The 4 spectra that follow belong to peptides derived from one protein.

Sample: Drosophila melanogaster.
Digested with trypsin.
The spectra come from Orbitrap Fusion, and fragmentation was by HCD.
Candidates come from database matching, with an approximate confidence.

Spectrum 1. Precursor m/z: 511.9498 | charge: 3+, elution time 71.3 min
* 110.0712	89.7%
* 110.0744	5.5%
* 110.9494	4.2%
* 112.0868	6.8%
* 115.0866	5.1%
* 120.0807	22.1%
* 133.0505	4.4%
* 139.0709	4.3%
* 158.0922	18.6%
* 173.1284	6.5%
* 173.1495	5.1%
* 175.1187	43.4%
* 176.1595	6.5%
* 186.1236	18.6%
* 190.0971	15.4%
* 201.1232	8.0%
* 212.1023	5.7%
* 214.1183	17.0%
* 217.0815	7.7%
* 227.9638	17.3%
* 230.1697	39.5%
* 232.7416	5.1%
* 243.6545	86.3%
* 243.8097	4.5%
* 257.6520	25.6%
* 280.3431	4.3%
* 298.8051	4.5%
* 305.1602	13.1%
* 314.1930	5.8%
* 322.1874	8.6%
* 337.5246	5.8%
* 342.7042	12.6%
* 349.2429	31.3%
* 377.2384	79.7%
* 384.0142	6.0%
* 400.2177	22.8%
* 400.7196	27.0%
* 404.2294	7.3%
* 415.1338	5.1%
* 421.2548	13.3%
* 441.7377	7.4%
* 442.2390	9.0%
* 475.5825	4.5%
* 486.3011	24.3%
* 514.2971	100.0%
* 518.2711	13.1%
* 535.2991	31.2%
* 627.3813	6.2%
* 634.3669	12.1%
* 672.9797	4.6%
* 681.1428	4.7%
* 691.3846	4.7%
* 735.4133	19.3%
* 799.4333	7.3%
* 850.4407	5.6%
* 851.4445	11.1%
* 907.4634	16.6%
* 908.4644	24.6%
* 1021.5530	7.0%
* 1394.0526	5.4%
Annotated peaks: 175.1187 (y1 +R), 322.1874 (y2 +F), 421.2548 (y3 +V), 535.2991 (y4 +N), 634.3669 (y5 +V), 735.4133 (y6 +T), 850.4407 (y7 +D), 907.4634 (y8 +G), 377.2384 (b1 +[TMT6plex]-F), 514.2971 (b2 +H), 257.6520 (b2++), 627.3813 (b3 +L), 314.1930 (b3++), 342.7042 (b4++ +G), 799.4333 (b5 +D), 400.2177 (b5++), 158.0922 (y1-NH3), 305.1602 (y2-NH3), 404.2294 (y3-NH3), 518.2711 (y4-NH3), 441.7377 (b6-H2O++), 349.2429 (a1), 486.3011 (a2), 173.1284 (internal-TV-CO), 186.1236 (internal-VN-CO), 201.1232 (internal-TV), 214.1183 (internal-VN), 217.0815 (internal-DT), 110.0712 (Imm-H), 112.0868 (Imm-R-NH3), 120.0807 (Imm-F), 230.1697 (intact tag)
ID: [TMT6plex]-FHLGDTVNVFR
Conf.: almost certain, 99%
Next best: none found

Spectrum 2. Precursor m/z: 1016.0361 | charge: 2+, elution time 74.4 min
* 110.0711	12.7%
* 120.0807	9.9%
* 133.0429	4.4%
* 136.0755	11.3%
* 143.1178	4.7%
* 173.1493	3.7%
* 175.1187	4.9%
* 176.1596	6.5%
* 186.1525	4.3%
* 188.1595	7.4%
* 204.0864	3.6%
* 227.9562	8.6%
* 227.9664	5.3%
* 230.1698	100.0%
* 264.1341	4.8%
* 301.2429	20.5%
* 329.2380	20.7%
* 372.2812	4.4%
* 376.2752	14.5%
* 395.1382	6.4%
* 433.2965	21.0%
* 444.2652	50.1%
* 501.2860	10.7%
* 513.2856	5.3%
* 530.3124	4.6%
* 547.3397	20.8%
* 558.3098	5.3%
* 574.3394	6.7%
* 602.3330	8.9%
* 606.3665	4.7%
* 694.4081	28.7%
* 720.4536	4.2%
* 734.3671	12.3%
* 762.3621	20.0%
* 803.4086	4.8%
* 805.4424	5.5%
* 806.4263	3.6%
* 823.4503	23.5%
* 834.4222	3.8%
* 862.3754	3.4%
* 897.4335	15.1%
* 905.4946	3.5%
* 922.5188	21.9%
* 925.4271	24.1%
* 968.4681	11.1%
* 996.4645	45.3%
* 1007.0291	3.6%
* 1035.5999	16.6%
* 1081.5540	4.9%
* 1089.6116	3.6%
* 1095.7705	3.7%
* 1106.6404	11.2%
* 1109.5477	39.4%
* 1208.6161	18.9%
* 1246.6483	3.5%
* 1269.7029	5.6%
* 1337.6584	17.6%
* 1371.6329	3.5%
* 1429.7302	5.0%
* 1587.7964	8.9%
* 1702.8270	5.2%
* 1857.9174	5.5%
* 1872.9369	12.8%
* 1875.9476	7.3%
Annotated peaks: 376.2752 (y1 +K[TMT6plex]), 433.2965 (y2 +G), 547.3397 (y3 +N), 694.4081 (y4 +F), 823.4503 (y5 +E), 922.5188 (y6 +V), 1035.5999 (y7 +L), 1106.6404 (y8 +A), 1269.7029 (y9 +Y), 1429.7302 (y10 +C[Carbamidomethyl]), 1587.7964 (y12 +GT), 1702.8270 (y13 +D), 329.2380 (b1 +[TMT6plex]-V), 444.2652 (b2 +D), 501.2860 (b3 +G), 602.3330 (b4 +T), 762.3621 (b5 +C[Carbamidomethyl]), 925.4271 (b6 +Y), 996.4645 (b7 +A), 1109.5477 (b8 +L), 1208.6161 (b9 +V), 1337.6584 (b10 +E), 530.3124 (y3-NH3), 805.4424 (y5-H2O), 806.4263 (y5-NH3), 905.4946 (y6-NH3), 1089.6116 (y8-NH3), 301.2429 (a1), 574.3394 (a4), 734.3671 (a5), 897.4335 (a6), 968.4681 (a7), 1081.5540 (a8), 1007.0291 (precursor-H2O++), 395.1382 (internal-C[Carbamidomethyl]YA), 120.0807 (Imm-F), 133.0429 (Imm-C(cam)), 136.0755 (Imm-Y), 230.1698 (intact tag)
ID: [TMT6plex]-VDGTC[Carbamidomethyl]YALVEFNGK[TMT6plex]
Conf.: almost certain, 99%
Next best: none found

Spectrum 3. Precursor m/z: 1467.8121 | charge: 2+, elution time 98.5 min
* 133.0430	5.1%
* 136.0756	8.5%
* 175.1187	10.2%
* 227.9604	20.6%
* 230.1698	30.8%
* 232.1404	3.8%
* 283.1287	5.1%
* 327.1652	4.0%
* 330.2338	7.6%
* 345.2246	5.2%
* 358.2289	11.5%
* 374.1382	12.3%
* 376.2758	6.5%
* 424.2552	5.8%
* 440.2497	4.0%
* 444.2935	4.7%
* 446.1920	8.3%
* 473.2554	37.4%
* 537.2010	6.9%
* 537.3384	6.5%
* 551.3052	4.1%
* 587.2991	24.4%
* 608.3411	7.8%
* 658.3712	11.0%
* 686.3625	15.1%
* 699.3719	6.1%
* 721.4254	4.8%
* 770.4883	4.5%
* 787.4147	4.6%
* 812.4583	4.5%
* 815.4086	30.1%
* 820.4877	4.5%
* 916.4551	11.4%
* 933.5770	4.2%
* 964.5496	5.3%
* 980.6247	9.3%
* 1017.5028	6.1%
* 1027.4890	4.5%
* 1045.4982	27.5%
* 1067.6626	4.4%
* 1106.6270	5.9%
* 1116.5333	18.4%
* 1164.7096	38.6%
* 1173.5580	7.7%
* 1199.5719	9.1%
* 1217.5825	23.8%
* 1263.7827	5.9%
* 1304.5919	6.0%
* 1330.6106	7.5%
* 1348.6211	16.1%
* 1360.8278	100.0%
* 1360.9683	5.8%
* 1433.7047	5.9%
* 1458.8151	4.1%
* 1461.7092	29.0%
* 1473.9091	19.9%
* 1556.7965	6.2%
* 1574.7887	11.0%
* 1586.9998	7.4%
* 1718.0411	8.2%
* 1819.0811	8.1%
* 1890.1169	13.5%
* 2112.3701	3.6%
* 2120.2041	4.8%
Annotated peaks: 175.1187 (y1 +R), 232.1404 (y2 +G), 345.2246 (y3 +I), 444.2935 (y4 +V), 770.4883 (y8), 980.6247 (y10 +PI), 1067.6626 (y11 +S), 1164.7096 (y12 +P), 1263.7827 (y13 +V), 1360.8278 (y14 +P), 1473.9091 (y15 +I), 1586.9998 (y16 +L), 1718.0411 (y17 +M), 1819.0811 (y18 +T), 1890.1169 (y19 +A), 2120.2041 (y21 +TE), 358.2289 (b1 +[TMT6plex]-Q), 473.2554 (b2 +D), 587.2991 (b3 +N), 686.3625 (b4 +V), 815.4086 (b5 +E), 916.4551 (b6 +T), 1045.4982 (b7 +E), 1116.5333 (b8 +A), 1217.5825 (b9 +T), 1348.6211 (b10 +M), 1461.7092 (b11 +L), 1574.7887 (b12 +I), 1027.4890 (b7-H2O), 1199.5719 (b9-H2O), 1330.6106 (b10-H2O), 330.2338 (a1), 658.3712 (a4), 787.4147 (a5), 1017.5028 (a7), 1433.7047 (a11), 1458.8151 (precursor-H2O++), 424.2552 (internal-PIGGV), 537.3384 (internal-PIGGVI), 230.1698 (intact tag)
ID: [TMT6plex]-QDNVETEATMLIPVPSPIGGVIVIGR
Conf.: almost certain, 99%
Next best: none found

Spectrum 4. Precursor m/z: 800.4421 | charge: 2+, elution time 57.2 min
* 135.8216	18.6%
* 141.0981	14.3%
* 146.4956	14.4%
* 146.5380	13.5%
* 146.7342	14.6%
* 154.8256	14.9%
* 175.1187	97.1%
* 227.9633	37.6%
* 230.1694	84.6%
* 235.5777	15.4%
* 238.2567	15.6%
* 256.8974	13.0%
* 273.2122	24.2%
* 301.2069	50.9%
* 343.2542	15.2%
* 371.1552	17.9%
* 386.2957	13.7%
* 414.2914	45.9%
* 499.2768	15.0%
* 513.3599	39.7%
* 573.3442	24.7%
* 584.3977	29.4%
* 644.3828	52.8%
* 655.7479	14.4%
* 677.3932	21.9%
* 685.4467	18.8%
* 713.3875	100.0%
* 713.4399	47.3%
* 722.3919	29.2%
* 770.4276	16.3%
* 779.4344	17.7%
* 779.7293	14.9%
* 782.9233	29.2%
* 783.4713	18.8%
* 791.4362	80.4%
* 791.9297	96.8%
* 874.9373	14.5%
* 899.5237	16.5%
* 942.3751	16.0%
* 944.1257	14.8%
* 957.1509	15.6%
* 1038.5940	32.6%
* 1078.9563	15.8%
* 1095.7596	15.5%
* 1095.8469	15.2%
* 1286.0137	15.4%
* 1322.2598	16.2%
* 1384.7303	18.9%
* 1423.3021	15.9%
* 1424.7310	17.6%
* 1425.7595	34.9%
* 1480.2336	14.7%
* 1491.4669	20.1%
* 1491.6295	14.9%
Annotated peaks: 175.1187 (y1 +R), 301.2069 (b1 +[TMT6plex]-A), 414.2914 (b2 +L), 513.3599 (b3 +V), 584.3977 (b4 +A), 713.4399 (b5 +E), 899.5237 (b6 +W), 1425.7595 (b11), 713.3875 (b11++), 1038.5940 (b7-NH3), 273.2122 (a1), 386.2957 (a2), 685.4467 (a5), 791.4362 (precursor-H2O++), 791.9297 (precursor-NH3++), 371.1552 (internal-PTGD), 230.1694 (intact tag)
ID: [TMT6plex]-ALVAEWRPTGDR
Conf.: almost certain, 98%
Next best: none found

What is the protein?
DNA damage-binding protein 1 (pic, Q9XYZ5).

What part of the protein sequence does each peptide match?
QDNVETEATMLIPVPSPIGGVIVIGR (209-234), ALVAEWRPTGDR (484-495), VDGTCYALVEFNGK (867-880), FHLGDTVNVFR (999-1009).

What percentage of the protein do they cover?
Of 1140 residues, they cover 63 (6%).